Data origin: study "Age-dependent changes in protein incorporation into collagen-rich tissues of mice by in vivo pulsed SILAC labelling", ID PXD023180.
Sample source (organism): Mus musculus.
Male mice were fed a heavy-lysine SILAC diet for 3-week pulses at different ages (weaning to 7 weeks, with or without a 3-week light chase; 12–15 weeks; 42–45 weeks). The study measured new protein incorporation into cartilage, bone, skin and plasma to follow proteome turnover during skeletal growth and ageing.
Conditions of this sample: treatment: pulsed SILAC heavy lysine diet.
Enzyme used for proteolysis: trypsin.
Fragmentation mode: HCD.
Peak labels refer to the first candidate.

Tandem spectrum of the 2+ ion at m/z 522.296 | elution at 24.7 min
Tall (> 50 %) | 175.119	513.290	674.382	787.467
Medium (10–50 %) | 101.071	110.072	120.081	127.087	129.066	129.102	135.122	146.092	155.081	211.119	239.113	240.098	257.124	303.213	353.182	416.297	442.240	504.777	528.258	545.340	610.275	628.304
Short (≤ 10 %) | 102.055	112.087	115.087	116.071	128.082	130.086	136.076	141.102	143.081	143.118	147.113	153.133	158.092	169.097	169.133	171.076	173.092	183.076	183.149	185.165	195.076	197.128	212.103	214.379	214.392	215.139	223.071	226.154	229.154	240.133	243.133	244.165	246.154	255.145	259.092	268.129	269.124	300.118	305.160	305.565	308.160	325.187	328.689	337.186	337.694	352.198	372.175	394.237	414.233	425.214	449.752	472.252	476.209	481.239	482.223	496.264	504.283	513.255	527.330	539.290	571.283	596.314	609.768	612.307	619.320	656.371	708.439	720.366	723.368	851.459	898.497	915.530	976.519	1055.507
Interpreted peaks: 175.119 y1, 303.213 y2, 416.297 y3, 545.340 y4, 674.382 y5, 337.694 y5^2, 787.467 y6, 394.237 y6^2, 915.530 y7, 257.124 b2, 158.092 y1-NH3, 527.330 y4-H2O, 656.371 y5-H2O, 328.689 y5-H2O^2, 898.497 y7-NH3, 449.752 y7-NH3^2, 239.113 b2-H2O, 240.098 b2-NH3, 352.198 b3-H2O, 353.182 b3-NH3, 481.239 b4-H2O, 482.223 b4-NH3, 723.368 b6-H2O, 851.459 b7-H2O, 101.071 a1, 513.290 precursor-H2O^2, 215.139 int. IE-CO, 243.133 int. IE, 259.092 int. EE, 372.175 int. IEE, 102.055 imm. E, 112.087 imm. R-NH3
Best match: QQIEELKR 0.50; alternatively QQLEELKR 0.50
Mass alone cannot separate the I and L versions.